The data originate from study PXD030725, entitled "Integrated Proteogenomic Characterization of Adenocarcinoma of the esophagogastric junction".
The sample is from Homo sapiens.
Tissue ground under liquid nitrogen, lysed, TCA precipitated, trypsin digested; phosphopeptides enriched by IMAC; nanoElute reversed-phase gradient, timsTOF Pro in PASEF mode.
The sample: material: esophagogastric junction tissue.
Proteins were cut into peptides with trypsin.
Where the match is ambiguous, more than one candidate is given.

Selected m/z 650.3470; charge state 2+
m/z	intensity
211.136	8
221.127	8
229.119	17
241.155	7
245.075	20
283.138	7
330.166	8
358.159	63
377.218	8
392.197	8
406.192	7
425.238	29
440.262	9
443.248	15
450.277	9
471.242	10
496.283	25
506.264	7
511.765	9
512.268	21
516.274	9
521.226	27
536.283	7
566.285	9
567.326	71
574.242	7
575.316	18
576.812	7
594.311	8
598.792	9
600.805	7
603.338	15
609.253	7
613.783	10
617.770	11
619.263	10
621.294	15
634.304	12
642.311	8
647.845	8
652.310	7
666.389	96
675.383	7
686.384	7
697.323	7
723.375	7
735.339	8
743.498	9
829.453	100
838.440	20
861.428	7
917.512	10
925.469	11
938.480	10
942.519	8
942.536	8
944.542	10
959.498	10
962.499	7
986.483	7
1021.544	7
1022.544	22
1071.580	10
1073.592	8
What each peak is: 496.283 is y5; 567.326 is y6; 666.389 is y7; 829.453 is y8; 942.536 is y9; 1071.580 is y10; 229.119 is b2; 358.159 is b3; 471.242 is b4; 634.304 is b5; 861.428 is b8; 1073.592 is b10; 330.166 is a3; 443.248 is a4; 245.075 is int DE
Suggested sequence: LDEIYVAGLVAH
Assignment confidence: 0.99
Alternative assignments: nothing close
Mods: none
Molecular formula: C60H94N14O18
Calculated mass: 1298.6871 Da
Precursor error: -5.8 ppm
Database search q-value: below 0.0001
From protein: Heterogeneous nuclear ribonucleoprotein Q (SYNCRIP, O60506)
Taxon: Homo sapiens
Observed mass: 1298.679 Da
Cleavage: one end was not made by the enzyme